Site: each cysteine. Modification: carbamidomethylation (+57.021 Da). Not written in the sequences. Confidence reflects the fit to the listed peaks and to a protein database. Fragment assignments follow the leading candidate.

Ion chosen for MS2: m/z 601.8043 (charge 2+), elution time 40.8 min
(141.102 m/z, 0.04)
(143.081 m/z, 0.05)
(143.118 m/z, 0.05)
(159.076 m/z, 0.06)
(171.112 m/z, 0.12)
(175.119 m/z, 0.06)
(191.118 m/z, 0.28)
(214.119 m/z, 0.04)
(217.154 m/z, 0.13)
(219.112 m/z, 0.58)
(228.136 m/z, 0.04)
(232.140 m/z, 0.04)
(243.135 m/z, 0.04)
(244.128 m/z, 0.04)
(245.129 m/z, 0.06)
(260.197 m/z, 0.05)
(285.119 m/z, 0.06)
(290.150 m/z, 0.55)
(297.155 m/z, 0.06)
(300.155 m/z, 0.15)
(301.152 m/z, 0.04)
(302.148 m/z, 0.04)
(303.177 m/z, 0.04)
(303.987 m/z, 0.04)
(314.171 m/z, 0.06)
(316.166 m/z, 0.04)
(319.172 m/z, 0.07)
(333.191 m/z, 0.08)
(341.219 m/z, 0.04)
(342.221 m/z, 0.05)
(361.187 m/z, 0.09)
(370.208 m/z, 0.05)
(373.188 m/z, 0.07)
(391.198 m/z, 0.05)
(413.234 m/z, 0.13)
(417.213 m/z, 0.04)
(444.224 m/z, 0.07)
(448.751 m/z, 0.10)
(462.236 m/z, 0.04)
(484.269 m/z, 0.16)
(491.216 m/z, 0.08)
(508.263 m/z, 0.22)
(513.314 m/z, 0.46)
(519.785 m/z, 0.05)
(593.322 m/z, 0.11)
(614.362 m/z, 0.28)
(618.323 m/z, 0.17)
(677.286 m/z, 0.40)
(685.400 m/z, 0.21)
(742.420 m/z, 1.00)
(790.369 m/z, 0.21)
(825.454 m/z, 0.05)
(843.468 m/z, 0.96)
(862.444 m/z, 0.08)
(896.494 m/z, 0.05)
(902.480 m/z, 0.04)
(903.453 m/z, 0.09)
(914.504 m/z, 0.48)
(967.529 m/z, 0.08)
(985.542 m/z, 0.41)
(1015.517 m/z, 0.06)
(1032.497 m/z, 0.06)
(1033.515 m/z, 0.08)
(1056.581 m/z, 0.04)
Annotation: 175.119: y1 | 232.140: y2 | 319.172: y3 | 491.216: y5 | 677.286: y7 | 790.369: y8 | 903.453: y9 | 1032.497: y10 | 171.112: b2 | 300.155: b3 | 302.148: y3-NH3 | 143.118: a2
Top hit: VAELLGEGDSGR
Reliability: 99%
Explained intensity: 14%
Bonds covered: 8 of 11
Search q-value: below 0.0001
Organism: Bos taurus
Measured neutral mass: 1201.594 Da
Order not shown by the fragments: V1-A2, G6-E7, G8-D9
Another precursor seems to contribute: FAAATGATPIAGR (2+, m/z 602.33): 219.112: b2 | 290.150: b3 | 303.177: y3 | 361.187: b4 | 462.236: b5 | 513.314: y5 | 614.362: y6 | 685.400: y7 | 742.420: y8 | 843.468: y9 | 914.504: y10 | 985.542: y11 | 1056.581: y12

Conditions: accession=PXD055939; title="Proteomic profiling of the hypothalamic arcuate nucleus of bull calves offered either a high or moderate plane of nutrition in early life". Biological source: Bos taurus. The sample: material: hypothalamic arcuate nucleus. The proteins underwent trypsin digestion. Acquisition: HCD on Q Exactive HF.